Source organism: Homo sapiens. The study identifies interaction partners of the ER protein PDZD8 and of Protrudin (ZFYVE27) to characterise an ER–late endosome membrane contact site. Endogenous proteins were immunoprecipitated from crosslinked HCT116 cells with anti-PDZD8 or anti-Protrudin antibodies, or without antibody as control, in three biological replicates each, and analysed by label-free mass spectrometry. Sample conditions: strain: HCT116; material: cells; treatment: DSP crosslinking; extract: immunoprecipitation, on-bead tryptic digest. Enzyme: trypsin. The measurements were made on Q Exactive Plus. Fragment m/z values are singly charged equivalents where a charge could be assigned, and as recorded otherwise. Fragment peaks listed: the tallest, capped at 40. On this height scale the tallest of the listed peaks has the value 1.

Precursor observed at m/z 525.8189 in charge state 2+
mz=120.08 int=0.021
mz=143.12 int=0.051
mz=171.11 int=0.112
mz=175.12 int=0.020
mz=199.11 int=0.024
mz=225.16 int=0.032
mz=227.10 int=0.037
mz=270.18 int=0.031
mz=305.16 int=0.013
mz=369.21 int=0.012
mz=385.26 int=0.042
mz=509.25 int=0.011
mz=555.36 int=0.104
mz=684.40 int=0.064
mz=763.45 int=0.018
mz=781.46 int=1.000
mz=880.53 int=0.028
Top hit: GLVPEGLPLR [confident]
Modifications: none
Formula: C48H83N13O13
Explained intensity: 93%
Bond coverage: 6 of 9
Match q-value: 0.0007
Protein: Trafficking kinesin-binding protein 1 (TRAK1, Q9UPV9)
Neutral mass: 1049.623 Da
Residues the ladder does not order: G1-L2, G6-L7, P8-L9
Interpreted peaks:
ion	m/z
y1	175.12
y3	385.26
y5	555.36
y6	684.40
y7	781.46
y8	880.53
b2	171.11
b3	270.18
a2	143.12
PE-CO internal	199.11
PE internal	227.10